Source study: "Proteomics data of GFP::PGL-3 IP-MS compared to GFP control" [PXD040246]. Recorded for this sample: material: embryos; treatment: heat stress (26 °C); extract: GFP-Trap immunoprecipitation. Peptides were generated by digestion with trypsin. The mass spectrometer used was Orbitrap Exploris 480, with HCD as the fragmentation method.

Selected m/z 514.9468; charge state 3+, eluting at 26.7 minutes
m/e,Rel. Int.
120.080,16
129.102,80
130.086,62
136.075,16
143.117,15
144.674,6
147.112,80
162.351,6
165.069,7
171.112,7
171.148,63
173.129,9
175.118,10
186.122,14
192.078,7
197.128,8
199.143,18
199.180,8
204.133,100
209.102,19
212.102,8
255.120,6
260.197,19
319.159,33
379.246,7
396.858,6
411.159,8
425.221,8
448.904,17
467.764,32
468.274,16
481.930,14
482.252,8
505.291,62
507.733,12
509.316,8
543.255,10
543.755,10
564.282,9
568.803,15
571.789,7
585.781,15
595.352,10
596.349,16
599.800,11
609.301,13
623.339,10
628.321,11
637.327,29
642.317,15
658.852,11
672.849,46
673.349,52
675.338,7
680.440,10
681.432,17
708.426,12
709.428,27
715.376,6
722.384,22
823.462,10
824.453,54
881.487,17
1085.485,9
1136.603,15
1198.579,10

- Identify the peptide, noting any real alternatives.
  VVAHSDEREFLLK
Confidence: 99%
Alternatives: none

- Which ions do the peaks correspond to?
  - 120.080: imm. F
- 129.102: y1-H2O
- 130.086: y1-NH3
- 147.112: y1
- 171.148: a2
- 199.143: b2
- 260.197: y2
- 411.159: internal AHSD
- 425.221: y10^3
- 448.904: y11^3
- 467.764: y7^2
- 568.803: y9^2
- 585.781: b10^2
- 609.301: b6
- 628.321: y10-H2O^2
- 637.327: y10^2
- 642.317: b11^2
- 672.849: y11^2
- 673.349: y11^2 M+1
- 722.384: y12^2
- 1136.603: y9